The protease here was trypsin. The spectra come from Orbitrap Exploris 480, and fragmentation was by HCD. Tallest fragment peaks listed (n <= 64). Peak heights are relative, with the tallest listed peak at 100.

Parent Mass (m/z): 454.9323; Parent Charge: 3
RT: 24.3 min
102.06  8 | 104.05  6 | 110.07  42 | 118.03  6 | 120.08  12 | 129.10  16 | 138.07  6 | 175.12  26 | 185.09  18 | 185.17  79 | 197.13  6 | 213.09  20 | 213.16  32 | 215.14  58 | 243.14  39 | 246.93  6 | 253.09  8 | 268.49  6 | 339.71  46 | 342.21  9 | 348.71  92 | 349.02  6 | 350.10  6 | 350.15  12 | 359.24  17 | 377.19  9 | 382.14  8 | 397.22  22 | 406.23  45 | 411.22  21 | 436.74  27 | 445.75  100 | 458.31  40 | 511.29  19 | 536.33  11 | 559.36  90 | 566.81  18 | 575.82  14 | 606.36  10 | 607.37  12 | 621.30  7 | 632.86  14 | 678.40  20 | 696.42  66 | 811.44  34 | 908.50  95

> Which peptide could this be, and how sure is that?
1. VLEIPDHTVAIR - almost certain

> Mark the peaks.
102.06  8 imm E | 104.05  6 n/a | 110.07  42 imm H | 118.03  6 n/a | 120.08  12 n/a | 129.10  16 n/a | 138.07  6 n/a | 175.12  26 y1 | 185.09  18 int PD-CO | 185.17  79 a2 | 197.13  6 n/a | 213.09  20 int PD | 213.16  32 b2 | 215.14  58 int LE-CO | 243.14  39 int LE | 246.93  6 n/a | 253.09  8 int DH | 268.49  6 n/a | 339.71  46 y6-H2O++ | 342.21  9 n/a | 348.71  92 y6++ | 349.02  6 n/a | 350.10  6 n/a | 350.15  12 int PDH | 359.24  17 y3 | 377.19  9 n/a | 382.14  8 n/a | 397.22  22 y7-H2O++ | 406.23  45 y7++ | 411.22  21 n/a | 436.74  27 n/a | 445.75  100 y8-H2O++ | 458.31  40 y4 | 511.29  19 y9++ | 536.33  11 n/a | 559.36  90 y5 | 566.81  18 y10-H2O++ | 575.82  14 y10++ | 606.36  10 n/a | 607.37  12 n/a | 621.30  7 int PDHTVA | 632.86  14 n/a | 678.40  20 y6-H2O | 696.42  66 y6 | 811.44  34 y7 | 908.50  95 y8

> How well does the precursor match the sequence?
The calculated m/z comes out at 454.9295, for an error of +6.1 ppm.

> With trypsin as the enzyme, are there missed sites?
No missed sites.